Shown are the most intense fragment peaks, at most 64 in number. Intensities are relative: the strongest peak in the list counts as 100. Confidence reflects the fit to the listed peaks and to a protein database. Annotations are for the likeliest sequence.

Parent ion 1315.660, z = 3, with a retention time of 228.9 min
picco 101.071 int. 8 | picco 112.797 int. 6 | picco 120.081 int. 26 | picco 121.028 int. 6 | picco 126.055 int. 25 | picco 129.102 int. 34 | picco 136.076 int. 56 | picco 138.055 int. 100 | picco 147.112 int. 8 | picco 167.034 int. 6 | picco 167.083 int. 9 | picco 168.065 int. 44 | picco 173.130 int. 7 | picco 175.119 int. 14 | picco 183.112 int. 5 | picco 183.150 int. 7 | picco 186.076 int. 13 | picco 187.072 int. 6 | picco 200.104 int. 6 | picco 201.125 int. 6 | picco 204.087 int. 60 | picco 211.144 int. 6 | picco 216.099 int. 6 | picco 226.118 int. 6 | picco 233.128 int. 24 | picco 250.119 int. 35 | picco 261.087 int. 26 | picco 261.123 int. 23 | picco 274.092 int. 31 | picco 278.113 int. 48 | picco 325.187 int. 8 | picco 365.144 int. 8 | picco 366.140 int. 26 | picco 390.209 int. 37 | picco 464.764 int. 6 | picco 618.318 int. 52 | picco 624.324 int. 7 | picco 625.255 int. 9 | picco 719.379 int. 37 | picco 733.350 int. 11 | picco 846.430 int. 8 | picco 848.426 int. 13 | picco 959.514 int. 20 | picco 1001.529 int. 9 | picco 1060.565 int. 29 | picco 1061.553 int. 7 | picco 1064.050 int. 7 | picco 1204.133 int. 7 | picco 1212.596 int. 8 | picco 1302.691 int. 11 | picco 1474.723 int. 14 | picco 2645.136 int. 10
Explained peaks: 175.119 y1 +R, 390.209 y3 +NT, 618.318 y5 +ID, 733.350 y6 +D, 846.430 y7 +L, 959.514 y8 +L, 1060.565 y9 +T, 1302.691 y11 +NK, 278.113 b2 +NY, 365.144 b3 +S, 625.255 b5 +PY, 261.087 b2-NH3, 250.119 a2, 101.071 Q immonium, 136.076 Y immonium
Peptide: NYSPYYNTIDDLKDQIVDLTVGNNKTLLDIDNTR isolated at M+1 (favoured) or NYSPYYNTIDDLKDQIVDLTVGN[Deamidated]NKTLLDIDNTR (outside chance)
Protein match: Keratin, type I cytoskeletal 9 (KRT9, P35527)
Measured neutral mass: 3943.958 Da (M+1 peak)

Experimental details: Source organism: Homo sapiens. Cells stimulated with interleukin 1-beta, fractionated into cytoplasmic protein fraction, digested for bottom-up proteomics; data-dependent acquisition on a Q Exactive orbitrap, MaxQuant label-free quantification. Conditions of this sample: material: primary fibroblasts; treatment: interleukin 1-beta; extract: cytoplasmic fraction; method: Q Exactive, data-dependent, label-free. The digesting enzyme was trypsin. MS/MS fragmentation: HCD.